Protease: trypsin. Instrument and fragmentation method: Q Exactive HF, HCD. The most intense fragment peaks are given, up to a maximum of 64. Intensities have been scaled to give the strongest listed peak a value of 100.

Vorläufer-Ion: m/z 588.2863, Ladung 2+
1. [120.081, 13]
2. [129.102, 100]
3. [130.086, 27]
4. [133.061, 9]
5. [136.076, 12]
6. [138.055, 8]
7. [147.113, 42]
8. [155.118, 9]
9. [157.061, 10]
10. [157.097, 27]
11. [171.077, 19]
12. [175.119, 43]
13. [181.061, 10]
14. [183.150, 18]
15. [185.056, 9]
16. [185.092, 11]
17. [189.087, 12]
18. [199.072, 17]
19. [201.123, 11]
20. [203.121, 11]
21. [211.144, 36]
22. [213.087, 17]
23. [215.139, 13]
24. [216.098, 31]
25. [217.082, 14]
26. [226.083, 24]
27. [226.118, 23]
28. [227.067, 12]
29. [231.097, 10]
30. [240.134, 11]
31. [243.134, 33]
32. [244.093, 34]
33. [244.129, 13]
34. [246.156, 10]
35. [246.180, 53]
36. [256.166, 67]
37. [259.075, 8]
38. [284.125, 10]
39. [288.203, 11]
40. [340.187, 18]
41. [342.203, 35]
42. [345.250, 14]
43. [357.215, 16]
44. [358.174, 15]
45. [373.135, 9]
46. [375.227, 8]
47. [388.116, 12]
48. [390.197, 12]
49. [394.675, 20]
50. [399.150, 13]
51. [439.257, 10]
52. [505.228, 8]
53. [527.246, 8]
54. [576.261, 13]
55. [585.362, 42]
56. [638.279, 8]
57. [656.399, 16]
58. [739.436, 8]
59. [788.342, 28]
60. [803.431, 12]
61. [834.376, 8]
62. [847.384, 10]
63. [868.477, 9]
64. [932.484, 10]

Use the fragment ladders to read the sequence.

The precursor at m/z 588.2863 with charge 2+ has a neutral mass of 1174.558 Da.

The y-ion series, read from the C-terminus, with a start of 19.018 (water plus a proton):
y1 147.113: +128.095 = K
y2 246.180: +99.067 = V
y3 375.227: +129.047 = E
y5 585.362: +210.135 = a gap that fits L/I + P (order open)
y6 656.399: +71.037 = A
y7 803.431: +147.032 = M(+15.99)
y8 932.484: +129.053 = E
From: last y ion; to: whole peptide (MH+); difference: 243.08 = a gap that fits D + Q, or E + N, or G + W (order open)

Here is the b series, read from the N-terminus and starting from a proton (1.007):
b2 244.093: +243.086 = a gap that fits D + Q, or E + N, or G + W (order open)
b3 373.135: +129.042 = E

These steps get as far as (243.086 Da)EM[Oxidation]A(210.135 Da)EVK, leaving the gaps open.

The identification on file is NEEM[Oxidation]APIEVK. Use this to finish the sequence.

243.086 = NE (calculated 243.086)
210.135 = PI (calculated 210.137)
Its calculated mass is 1174.554 Da, and the precursor gives 1174.558.

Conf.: 99%
Matched peaks: 129.10 = y1-H2O+, 130.09 = y1-NH3+, 147.11 = y1+, 216.10 = a2+, 226.08 = b2-H2O+, 227.07 = b2-NH3+, 244.09 = b2+, 246.18 = y2+, 340.19 = int PIE, 342.20 = int IEV, 357.22 = y3-H2O+, 373.14 = b3+, 375.23 = y3+, 439.26 = int PIEV, 585.36 = y5+, 656.40 = y6+, 739.44 = y7-CH4SO+, 803.43 = y7+, 868.48 = y8-CH4SO+, 932.48 = y8+